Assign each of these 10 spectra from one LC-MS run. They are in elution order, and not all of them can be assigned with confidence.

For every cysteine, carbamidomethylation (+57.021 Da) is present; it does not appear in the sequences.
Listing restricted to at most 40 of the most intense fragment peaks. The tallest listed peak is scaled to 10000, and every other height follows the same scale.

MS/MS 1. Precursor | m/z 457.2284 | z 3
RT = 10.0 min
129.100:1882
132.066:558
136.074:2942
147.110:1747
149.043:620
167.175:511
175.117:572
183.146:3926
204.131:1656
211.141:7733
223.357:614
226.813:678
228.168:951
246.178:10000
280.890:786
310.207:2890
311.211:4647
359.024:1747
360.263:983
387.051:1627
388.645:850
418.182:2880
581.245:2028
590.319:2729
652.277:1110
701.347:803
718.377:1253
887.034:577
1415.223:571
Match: RTCYAQSSQIR (0.99)
Matched intensity: 24% | Bond coverage: 5 of 10
Assignments:
* 175.12 = y1
* 590.32 = y5
* 718.38 = y6
* 418.18 = b3
* 581.25 = b4
* 652.28 = b5
* 701.35 = y6-NH3
* 136.07 = Y immonium

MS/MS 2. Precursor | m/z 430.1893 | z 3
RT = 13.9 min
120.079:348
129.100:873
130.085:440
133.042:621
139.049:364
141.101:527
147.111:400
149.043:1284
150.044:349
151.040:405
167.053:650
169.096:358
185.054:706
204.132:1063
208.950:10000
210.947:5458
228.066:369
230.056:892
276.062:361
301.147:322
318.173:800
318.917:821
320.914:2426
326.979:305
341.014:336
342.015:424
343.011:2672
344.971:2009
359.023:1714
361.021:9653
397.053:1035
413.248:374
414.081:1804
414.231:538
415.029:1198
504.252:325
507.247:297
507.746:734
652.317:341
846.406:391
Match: CDPAGHFYGHK (0.90)
Matched intensity: 5% | Bond coverage: 3 of 10
Assignments:
* 147.11 = y1
* 504.25 = y4
* 507.25 = y9++
* 276.06 = b2
* 130.09 = y1-NH3
* 133.04 = a1
* 120.08 = F immonium

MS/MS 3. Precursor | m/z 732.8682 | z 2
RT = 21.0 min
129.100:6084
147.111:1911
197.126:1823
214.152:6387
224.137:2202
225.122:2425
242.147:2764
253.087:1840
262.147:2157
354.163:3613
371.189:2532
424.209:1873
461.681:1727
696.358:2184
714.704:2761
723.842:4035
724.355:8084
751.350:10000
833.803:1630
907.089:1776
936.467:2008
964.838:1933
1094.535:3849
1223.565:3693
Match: QLEASGKPESFSGK (0.90)
Matched intensity: 75% | Bond coverage: 5 of 13
Assignments:
* 147.11 = y1
* 751.35 = y7
* 936.47 = y9
* 1094.54 = y11
* 1223.57 = y12
* 242.15 = b2
* 371.19 = b3
* 129.10 = y1-H2O
* 224.14 = b2-H2O
* 225.12 = b2-NH3
* 354.16 = b3-NH3
* 424.21 = b4-H2O
* 696.36 = b7-H2O
* 214.15 = a2
* 724.36 = precursor-NH3++

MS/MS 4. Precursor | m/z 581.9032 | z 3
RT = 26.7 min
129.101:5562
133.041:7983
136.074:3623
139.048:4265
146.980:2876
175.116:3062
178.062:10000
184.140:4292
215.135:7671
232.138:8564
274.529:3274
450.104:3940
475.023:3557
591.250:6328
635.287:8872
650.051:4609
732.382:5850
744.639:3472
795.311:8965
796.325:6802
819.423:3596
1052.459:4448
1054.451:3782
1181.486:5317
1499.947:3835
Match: CCEIESAVCCKDGR (0.99)
Matched intensity: 43% | Bond coverage: 7 of 13
Assignments:
* 175.12 = y1
* 232.14 = y2
* 635.29 = y5
* 795.31 = y6
* 1052.46 = y9
* 1181.49 = y10
* 591.25 = y10++
* 450.10 = b3
* 133.04 = a1

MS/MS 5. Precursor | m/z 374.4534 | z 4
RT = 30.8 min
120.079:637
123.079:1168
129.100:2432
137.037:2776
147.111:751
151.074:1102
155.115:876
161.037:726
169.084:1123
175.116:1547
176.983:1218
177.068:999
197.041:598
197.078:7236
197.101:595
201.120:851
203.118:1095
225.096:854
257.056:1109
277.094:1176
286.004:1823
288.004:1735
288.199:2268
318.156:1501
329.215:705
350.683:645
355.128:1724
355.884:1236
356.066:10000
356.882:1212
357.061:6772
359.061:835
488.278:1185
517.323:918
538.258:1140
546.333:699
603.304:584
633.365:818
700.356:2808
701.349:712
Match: TKVELSHPDAELR (0.90)
Matched intensity: 14% | Bond coverage: 6 of 12
Assignments:
* 175.12 = y1
* 288.20 = y2
* 488.28 = y4
* 603.30 = y5
* 700.36 = y6
* 350.68 = y6++
* 329.22 = b3

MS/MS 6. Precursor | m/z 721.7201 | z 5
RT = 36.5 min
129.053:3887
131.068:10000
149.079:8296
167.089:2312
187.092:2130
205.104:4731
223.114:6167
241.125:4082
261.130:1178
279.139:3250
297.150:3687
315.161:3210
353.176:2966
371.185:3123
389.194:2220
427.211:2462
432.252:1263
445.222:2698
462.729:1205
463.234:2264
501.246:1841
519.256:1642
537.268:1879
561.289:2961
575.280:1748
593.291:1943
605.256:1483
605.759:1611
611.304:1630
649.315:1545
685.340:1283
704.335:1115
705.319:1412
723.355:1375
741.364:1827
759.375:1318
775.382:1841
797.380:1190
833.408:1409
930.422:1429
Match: RDDHVVSGNGGDAQSSCTRPEMEGESADVEVSAR (0.60)
Assignments:
* 432.25 = y4
* 561.29 = y5
* 775.38 = y7
* 605.26 = b12++
* 704.34 = b6-H2O
* 705.32 = b6-NH3
* 353.18 = b6-NH3++
* 605.76 = b12++ iso1

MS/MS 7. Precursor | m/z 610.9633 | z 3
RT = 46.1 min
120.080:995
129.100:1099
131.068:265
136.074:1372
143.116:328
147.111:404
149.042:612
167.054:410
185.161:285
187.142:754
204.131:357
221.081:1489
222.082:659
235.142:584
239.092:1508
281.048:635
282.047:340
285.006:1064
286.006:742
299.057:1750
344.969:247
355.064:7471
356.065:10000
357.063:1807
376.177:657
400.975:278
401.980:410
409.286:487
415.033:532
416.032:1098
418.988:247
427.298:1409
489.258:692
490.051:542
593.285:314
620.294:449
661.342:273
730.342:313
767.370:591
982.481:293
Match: QRQFTSTGSAFMIGDGK (0.90)
Matched intensity: 13% | Bond coverage: 7 of 16
Assignments:
* 147.11 = y1
* 204.13 = y2
* 376.18 = y4
* 489.26 = y5
* 620.29 = y6
* 767.37 = y7
* 661.34 = b5
* 129.10 = y1-H2O
* 730.34 = b6-H2O
* 120.08 = F immonium

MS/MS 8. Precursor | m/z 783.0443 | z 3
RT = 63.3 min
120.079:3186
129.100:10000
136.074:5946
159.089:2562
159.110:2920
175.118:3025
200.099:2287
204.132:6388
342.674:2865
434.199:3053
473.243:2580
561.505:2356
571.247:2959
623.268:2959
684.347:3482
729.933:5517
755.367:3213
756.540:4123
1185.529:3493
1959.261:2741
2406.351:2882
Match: YSSPSQAQSLIEETAALHSGDR (0.90)
Matched intensity: 36% | Bond coverage: 6 of 21
Assignments:
* 175.12 = y1
* 434.20 = y4
* 571.25 = y5
* 684.35 = y6
* 342.67 = y6++
* 755.37 = y7
* 1185.53 = y11
* 136.07 = Y immonium

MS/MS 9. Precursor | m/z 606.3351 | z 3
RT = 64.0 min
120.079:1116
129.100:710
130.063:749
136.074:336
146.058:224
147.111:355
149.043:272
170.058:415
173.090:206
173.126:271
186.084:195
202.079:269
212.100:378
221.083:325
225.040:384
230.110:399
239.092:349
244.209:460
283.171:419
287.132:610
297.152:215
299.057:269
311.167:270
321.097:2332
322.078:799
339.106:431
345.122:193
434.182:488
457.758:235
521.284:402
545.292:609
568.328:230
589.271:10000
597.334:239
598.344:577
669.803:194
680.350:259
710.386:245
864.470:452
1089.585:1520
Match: AGTVTANIPQAIEEFKK (0.90)
Matched intensity: 21% | Bond coverage: 5 of 16
Assignments:
* 147.11 = y1
* 680.35 = y5
* 864.47 = y7
* 1089.59 = y9
* 545.29 = y9++
* 230.11 = b3
* 129.10 = y1-H2O
* 212.10 = b3-H2O
* 311.17 = b4-H2O
* 120.08 = F immonium

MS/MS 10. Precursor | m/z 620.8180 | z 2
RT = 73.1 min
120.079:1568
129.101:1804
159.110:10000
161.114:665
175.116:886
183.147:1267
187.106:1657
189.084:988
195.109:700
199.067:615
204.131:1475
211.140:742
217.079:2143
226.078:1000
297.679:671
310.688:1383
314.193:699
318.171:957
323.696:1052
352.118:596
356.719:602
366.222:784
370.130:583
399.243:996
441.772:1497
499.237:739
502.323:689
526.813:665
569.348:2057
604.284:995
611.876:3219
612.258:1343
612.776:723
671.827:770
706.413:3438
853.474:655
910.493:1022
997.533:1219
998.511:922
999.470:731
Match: ENSGFGFLLTR (0.90)
Matched intensity: 16% | Bond coverage: 3 of 10
Assignments:
* 175.12 = y1
* 706.41 = y6
* 997.53 = y9
* 226.08 = b2-H2O
* 370.13 = b4-H2O
* 120.08 = F immonium

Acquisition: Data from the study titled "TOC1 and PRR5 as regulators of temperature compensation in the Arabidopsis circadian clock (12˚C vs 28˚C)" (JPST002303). Sample organism: Arabidopsis thaliana. The protease here was trypsin. The fragmentation method was HCD, and the measurements were made on Orbitrap Exploris 480.